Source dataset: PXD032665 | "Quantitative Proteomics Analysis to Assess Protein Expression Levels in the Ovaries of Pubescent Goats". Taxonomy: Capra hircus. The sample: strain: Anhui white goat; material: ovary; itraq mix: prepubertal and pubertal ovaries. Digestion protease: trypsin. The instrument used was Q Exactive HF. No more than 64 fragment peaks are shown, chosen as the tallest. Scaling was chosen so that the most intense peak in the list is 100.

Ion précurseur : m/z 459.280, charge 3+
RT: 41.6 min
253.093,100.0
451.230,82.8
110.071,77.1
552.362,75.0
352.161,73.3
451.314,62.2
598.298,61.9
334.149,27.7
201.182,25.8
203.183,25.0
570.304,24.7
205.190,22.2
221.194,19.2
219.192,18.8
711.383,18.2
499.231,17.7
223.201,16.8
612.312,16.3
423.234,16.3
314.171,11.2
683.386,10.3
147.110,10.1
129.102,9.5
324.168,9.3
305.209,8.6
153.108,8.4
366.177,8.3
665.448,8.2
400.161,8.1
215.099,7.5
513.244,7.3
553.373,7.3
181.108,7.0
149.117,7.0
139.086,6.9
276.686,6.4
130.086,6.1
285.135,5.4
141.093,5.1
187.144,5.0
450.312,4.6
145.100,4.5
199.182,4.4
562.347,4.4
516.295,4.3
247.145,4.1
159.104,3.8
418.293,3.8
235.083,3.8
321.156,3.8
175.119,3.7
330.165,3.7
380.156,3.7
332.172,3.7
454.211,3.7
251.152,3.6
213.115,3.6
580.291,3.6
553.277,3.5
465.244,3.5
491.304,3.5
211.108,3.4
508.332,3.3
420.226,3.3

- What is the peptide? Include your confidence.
  HDVVFLITK[iTRAQ8plex]
Probability correct: 99%

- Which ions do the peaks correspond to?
  110.071 imm(H), 235.083 b2-H2O, 247.145 internal VF, 253.093 b2, 276.686 y2++, 314.171 internal DVV, 324.168 a3, 334.149 b3-H2O, 352.161 b3, 423.234 a4, 451.230 b4, 451.314 y1, 552.362 y2, 553.373 y7-H2O++, 570.304 a5, 580.291 b5-H2O, 598.298 b5, 665.448 y3, 683.386 a6, 711.383 b6

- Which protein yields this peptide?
  Clathrin heavy chain (CLTC, A0A452G538), residues 270 to 278.

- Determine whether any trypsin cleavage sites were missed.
  Zero missed sites.

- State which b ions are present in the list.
  b2, b3, b4, b5 and b6.